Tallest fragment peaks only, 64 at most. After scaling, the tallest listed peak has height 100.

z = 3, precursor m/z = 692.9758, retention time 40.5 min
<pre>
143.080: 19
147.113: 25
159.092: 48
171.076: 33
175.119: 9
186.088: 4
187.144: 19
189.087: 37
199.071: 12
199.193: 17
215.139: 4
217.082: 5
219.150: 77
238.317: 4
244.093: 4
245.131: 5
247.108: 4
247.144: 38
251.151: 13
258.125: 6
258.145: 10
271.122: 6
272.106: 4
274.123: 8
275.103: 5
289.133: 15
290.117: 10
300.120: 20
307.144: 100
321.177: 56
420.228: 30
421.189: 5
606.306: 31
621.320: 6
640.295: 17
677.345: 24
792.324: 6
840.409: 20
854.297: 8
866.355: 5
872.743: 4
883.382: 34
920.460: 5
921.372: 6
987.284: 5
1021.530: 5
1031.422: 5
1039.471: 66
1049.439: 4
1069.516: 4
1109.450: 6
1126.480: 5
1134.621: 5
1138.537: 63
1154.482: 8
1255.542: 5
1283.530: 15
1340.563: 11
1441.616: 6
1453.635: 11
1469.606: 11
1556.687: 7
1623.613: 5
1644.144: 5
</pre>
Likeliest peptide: TSEYNDRNEQYAWIC(+57.02)K
Certainty: 99%
Competing matches: none found
Molecular formula: C89H129N25O31S; Calculated mass: 2075.9007 Da; Error: +2.3 ppm; Intensity explained: 38%; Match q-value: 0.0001; Organism: Schistosoma mansoni; Measured neutral mass: 2075.906 Da; Residues the ladder does not order: T1-S2, E3-E9
Peak identities: y1 (147.113); y2 (307.144); y3 (420.228); y4 (606.306); y5 (677.345); y6 (840.409); b2 (189.087); b9 (1109.450); y2-H2O (289.133); y2-NH3 (290.117); b2-H2O (171.076); b3-H2O (300.120); YAW internal (421.189); immonium W (159.092)

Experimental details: The sample originates from Schistosoma mansoni. Conditions of this sample: material: esophageal fragment; time: adult, 45 days after mouse infection. Proteins were subjected to digestion with trypsin.